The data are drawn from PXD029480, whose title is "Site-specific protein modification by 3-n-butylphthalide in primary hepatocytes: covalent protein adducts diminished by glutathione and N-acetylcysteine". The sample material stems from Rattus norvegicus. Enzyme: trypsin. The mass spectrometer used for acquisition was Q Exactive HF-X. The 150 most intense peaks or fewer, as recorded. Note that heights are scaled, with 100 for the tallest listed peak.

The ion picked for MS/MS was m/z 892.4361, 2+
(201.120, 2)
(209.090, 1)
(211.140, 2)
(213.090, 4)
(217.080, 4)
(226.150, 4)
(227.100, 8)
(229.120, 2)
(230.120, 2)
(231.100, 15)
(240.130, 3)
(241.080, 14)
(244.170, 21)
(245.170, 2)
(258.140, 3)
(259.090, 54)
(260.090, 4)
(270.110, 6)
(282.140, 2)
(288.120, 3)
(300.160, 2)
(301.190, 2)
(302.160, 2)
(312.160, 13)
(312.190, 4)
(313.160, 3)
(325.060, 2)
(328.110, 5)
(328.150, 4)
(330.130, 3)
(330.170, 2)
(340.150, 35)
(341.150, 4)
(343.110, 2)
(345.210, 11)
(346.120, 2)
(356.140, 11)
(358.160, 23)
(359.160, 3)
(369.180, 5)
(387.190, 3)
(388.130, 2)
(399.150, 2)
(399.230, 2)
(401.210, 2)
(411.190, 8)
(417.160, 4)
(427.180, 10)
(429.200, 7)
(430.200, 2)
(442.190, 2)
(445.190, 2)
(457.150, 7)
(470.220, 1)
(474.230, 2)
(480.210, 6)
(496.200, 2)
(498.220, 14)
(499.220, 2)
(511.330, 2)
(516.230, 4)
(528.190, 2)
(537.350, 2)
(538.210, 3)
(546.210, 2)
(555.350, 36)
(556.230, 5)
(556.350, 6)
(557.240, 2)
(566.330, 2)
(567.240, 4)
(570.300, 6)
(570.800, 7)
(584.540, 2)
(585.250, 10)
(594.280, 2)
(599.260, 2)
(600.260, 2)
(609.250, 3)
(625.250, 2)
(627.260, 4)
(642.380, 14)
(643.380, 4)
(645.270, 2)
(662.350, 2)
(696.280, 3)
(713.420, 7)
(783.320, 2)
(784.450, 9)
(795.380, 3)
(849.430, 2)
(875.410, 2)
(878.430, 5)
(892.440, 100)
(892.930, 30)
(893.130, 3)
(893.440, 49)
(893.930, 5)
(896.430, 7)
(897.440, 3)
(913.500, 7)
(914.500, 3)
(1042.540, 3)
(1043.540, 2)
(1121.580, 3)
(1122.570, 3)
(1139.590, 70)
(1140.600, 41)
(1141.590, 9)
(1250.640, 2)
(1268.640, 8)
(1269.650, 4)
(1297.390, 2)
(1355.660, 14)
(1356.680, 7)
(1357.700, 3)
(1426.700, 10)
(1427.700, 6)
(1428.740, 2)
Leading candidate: EEVASEPEEAASPITPK
Confidence in the match: 99%
Other candidates: none found
Modified residues: none
Theoretical neutral mass: 1782.8523 Da
Precursor mass error: +3.0 ppm
Bond coverage: 13 of 16
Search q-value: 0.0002
Measured neutral mass: 1782.858 Da
Peak assignments: int. EP-H2O 209.090; int. SE 217.080; int. EP 227.100; int. EV 229.120; a2 231.100; b2-H2O 241.080; y2 244.170; b2 259.090; int. ASE-H2O 270.110; int. ASE 288.120; int. PIT 312.190; int. EEA 330.130; a3 330.170; b3-H2O 340.150; b3-H2O isotope 341.150; y3 345.210; b3 358.160; b3 isotope 359.160; int. EVAS 387.190; b4-H2O 411.190; int. PEEA 427.180; b4 429.200; b4 isotope 430.200; b5-H2O 498.220; b5-H2O isotope 499.220; b5 516.230; y5 555.350; y5 isotope 556.350; y11 2+ 570.300; y11 2+ isotope 570.800; int. PEEAAS 585.250; b6-H2O 627.260; y6 642.380; y6 isotope 643.380; b6 645.270; y7 713.420; y8 784.450; y9 913.500; y9 isotope 914.500; y10 1042.540; y10 isotope 1043.540; y11-H2O 1121.580; y11 1139.590; y11 isotope 1140.600; y12-H2O 1250.640; y12 1268.640; y12 isotope 1269.650; y13 1355.660; y14 1426.700; y14 isotope 1427.700